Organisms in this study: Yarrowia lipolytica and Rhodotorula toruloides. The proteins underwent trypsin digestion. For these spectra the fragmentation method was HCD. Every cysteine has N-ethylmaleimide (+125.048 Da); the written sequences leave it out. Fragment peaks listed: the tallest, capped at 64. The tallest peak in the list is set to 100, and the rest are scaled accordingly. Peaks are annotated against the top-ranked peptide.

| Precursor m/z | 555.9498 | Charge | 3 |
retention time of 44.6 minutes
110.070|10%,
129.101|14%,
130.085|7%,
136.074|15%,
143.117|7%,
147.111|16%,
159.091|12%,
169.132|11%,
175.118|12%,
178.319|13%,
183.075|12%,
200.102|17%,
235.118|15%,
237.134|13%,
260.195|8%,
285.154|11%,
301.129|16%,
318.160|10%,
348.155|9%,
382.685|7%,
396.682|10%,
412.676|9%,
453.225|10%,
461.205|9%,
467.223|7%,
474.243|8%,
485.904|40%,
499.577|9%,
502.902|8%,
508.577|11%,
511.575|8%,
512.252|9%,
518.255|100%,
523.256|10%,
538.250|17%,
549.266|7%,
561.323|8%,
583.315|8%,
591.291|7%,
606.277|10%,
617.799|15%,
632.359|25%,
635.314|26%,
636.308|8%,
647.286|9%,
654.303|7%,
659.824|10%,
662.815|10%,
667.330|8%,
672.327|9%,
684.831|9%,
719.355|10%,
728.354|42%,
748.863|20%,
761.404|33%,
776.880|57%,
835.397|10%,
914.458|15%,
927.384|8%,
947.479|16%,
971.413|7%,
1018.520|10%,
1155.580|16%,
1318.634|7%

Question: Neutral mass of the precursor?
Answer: Take the m/z, subtract 1.00728, multiply what remains by 3, and you get 1664.828 Da.

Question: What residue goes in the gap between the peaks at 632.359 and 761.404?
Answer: Observed difference: 129.045. Matching residue: glutamate (E). Residue mass: 129.043.

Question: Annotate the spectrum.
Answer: 110.070 (Imm-H), 129.101 (y(1)-H2O+), 130.085 (y(1)-NH3+), 136.074 (Imm-Y), 147.111 (y(1)+), 159.091 (Imm-W), 260.195 (y(2)+), 453.225 (b(7)++), 474.243 (y(8)++), 485.904 (y(12)+++), 518.255 (y(13)+++), 561.323 (y(5)+), 606.277 (int. PHYHA), 632.359 (y(6)+), 659.824 (y(11)++), 719.355 (b(6)+), 728.354 (y(12)++), 761.404 (y(7)+), 776.880 (y(13)++), 947.479 (y(8)+), 1018.520 (y(9)+), 1155.580 (y(10)+), 1318.634 (y(11)+)

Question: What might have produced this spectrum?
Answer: IPHYHAWEATEALK [firm, 99%]